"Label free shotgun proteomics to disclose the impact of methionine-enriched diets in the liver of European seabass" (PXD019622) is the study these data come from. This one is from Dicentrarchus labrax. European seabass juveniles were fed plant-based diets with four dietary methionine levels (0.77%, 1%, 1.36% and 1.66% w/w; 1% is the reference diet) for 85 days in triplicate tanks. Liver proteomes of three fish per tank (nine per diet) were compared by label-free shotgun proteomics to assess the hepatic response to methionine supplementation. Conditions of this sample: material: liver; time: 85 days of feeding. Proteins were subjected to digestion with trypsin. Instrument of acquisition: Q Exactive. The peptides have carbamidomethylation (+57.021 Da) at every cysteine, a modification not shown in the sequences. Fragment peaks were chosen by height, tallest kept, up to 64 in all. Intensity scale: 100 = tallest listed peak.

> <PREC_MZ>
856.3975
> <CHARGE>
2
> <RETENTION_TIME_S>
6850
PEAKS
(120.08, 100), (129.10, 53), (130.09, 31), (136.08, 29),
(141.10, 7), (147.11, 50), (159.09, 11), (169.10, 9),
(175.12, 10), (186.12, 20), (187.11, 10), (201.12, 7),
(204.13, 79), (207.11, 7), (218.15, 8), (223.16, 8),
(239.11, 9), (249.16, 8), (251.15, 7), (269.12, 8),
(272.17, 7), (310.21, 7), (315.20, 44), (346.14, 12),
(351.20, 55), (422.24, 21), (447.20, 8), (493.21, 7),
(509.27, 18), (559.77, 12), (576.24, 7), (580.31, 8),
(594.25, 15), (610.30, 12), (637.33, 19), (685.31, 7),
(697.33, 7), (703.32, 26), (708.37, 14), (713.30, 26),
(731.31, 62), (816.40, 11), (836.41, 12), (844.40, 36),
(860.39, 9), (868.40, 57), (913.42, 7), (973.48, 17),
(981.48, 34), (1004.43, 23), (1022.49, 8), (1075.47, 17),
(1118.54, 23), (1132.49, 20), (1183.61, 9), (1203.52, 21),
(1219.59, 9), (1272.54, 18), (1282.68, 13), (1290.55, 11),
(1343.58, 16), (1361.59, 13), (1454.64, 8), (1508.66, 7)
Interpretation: [Gln->pyro-Glu]-QFSFTHICAGASAFGK (prob. 0.99)
Modifications: cyclisation to pyroglutamate on the N-terminus
Elemental formula: C78H110N20O22S
Calculated mass: 1710.7824 Da
Mass error: -1.2 ppm
Intensity explained: 79%
Backbone bonds with an ion: 13 of 15
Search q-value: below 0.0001
Source protein: Electron transfer flavoprotein subunit alpha (etfa, A0A8C4FC33)
Organism: Dicentrarchus labrax
Order taken from the database: Q1-S3
Marked peaks:
immonium F	120.08
y1-H2O	129.10
y1-NH3	130.09
y1	147.11
y2-H2O	186.12
y2-NH3	187.11
y2	204.13
HI-CO internal	223.16
TH internal	239.11
HI internal	251.15
b3	346.14
y3	351.20
y4	422.24
b4	493.21
y5	509.27
y11++	559.77
b5-H2O	576.24
y6	580.31
b5	594.25
y12++	610.30
y7	637.33
a6	703.32
y8	708.37
b6-H2O	713.30
b6	731.31
a7	816.40
b7	844.40
y9	868.40
y10	981.48
b8	1004.43
b9	1075.47
y11	1118.54
b10	1132.49
b11	1203.52
y12	1219.59
b12-H2O	1272.54
b12	1290.55
b13-H2O	1343.58
b13	1361.59
b14	1508.66